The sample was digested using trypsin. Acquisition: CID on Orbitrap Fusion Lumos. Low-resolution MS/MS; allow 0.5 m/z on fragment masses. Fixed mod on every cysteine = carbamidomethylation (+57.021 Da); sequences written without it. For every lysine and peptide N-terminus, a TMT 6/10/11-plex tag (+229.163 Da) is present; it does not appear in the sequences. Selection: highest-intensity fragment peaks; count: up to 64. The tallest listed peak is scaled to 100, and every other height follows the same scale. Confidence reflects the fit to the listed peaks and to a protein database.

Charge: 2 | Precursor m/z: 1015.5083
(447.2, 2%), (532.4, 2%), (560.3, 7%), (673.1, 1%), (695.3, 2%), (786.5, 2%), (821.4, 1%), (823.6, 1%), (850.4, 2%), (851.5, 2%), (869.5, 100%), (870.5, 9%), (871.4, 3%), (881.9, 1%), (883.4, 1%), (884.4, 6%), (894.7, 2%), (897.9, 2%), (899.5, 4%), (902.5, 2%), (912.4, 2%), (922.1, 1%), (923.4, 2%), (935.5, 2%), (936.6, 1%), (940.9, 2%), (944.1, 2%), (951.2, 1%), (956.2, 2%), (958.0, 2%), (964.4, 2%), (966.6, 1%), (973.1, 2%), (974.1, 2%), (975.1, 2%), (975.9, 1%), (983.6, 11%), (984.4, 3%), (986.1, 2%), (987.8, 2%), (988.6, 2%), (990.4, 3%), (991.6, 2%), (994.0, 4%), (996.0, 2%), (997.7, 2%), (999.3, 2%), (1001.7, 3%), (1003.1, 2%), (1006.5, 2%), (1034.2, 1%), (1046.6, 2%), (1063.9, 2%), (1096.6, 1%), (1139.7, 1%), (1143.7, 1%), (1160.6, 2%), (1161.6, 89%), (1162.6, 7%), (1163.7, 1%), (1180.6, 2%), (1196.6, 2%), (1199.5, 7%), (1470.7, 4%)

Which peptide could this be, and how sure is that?
1. CGLPEIFDPPEELER, probability 99%

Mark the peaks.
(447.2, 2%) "none", (532.4, 2%) "none", (560.3, 7%) "b3", (673.1, 1%) "none", (695.3, 2%) "none", (786.5, 2%) "b5", (821.4, 1%) "none", (823.6, 1%) "none", (850.4, 2%) "none", (851.5, 2%) "none", (869.5, 100%) "y7", (870.5, 9%) "y7 13C", (871.4, 3%) "none", (881.9, 1%) "none", (883.4, 1%) "none", (884.4, 6%) "none", (894.7, 2%) "none", (897.9, 2%) "none", (899.5, 4%) "b6", (902.5, 2%) "none", (912.4, 2%) "none", (922.1, 1%) "none", (923.4, 2%) "none", (935.5, 2%) "none", (936.6, 1%) "none", (940.9, 2%) "none", (944.1, 2%) "none", (951.2, 1%) "none", (956.2, 2%) "none", (958.0, 2%) "none", (964.4, 2%) "none", (966.6, 1%) "none", (973.1, 2%) "none", (974.1, 2%) "none", (975.1, 2%) "none", (975.9, 1%) "none", (983.6, 11%) "none", (984.4, 3%) "none", (986.1, 2%) "none", (987.8, 2%) "none", (988.6, 2%) "none", (990.4, 3%) "none", (991.6, 2%) "none", (994.0, 4%) "none", (996.0, 2%) "none", (997.7, 2%) "none", (999.3, 2%) "none", (1001.7, 3%) "none", (1003.1, 2%) "none", (1006.5, 2%) "precursor-H2O 2+", (1034.2, 1%) "none", (1046.6, 2%) "b7", (1063.9, 2%) "none", (1096.6, 1%) "none", (1139.7, 1%) "none", (1143.7, 1%) "none", (1160.6, 2%) "none", (1161.6, 89%) "b8", (1162.6, 7%) "b8 13C", (1163.7, 1%) "none", (1180.6, 2%) "none", (1196.6, 2%) "none", (1199.5, 7%) "none", (1470.7, 4%) "y12"

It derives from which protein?
NAD-dependent protein deacylase sirtuin-6 (SIRT6, Q8N6T7), residues 18 to 32.

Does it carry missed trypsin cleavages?
No site was missed.

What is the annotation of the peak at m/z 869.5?
The peak at m/z 869.5 belongs to y7, i.e. the last 7 residues (PPEELER), charge 1+.